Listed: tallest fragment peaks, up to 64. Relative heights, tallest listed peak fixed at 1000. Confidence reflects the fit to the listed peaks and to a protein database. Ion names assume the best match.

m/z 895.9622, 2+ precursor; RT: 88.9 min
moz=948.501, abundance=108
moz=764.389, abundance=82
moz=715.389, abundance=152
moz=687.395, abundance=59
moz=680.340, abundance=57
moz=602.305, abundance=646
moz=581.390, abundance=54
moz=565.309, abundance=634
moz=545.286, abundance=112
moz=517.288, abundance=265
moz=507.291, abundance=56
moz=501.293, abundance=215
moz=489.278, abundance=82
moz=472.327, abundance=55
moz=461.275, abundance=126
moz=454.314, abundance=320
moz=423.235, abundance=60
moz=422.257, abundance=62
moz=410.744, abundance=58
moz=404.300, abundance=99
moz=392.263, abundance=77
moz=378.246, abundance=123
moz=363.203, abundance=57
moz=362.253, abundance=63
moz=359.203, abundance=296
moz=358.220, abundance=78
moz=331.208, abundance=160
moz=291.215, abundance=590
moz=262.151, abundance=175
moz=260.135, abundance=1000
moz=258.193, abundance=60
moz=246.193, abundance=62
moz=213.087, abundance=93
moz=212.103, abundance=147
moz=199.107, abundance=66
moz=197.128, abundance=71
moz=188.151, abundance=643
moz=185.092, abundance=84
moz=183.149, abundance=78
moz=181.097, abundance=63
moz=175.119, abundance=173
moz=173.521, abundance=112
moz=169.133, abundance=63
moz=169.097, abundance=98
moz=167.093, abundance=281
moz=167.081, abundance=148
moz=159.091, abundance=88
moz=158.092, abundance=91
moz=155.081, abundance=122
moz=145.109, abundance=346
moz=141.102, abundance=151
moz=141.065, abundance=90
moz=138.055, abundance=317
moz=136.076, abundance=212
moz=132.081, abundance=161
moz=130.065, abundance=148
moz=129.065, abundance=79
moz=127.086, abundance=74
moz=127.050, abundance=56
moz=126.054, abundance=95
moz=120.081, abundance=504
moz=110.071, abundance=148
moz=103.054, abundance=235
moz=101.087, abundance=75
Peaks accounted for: y1 (175.119) | y3 (423.235) | y5 (565.309) | y6 (680.340) | b1 (260.135) | b2 (359.203) | b3 (545.286) | b4 (602.305) | b5 (715.389) | y1-NH3 (158.092) | a2 (331.208) | a3 (517.288) | a5 (687.395) | imm. F (120.081) | imm. W (159.091) | tag ion (145.109)
Rank 1: [+144.1021]-DVWGIEGPIDAAFTR, 0.99
Molecular formula: C79[13C]3H123N20[15N]O24
Calculated mass: 1789.9121 Da
Precursor mass error: -1.2 ppm
Bond coverage: 9 of 14
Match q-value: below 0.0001
Protein: Vitronectin (VTN, P04004)
Protein positions: 198-212
Precursor neutral mass: 1789.910 Da
Stretches of unproven order: E6-I9, F13-T14

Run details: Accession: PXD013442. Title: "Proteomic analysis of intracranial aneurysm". Sample origin: Homo sapiens. Sample conditions: material: brain vessel tissue; groups in itraq mix: control and three intracranial aneurysm subgroups (pooled). The proteins had been digested by trypsin. The mass spectrometer used was LTQ Orbitrap, with HCD as the fragmentation method.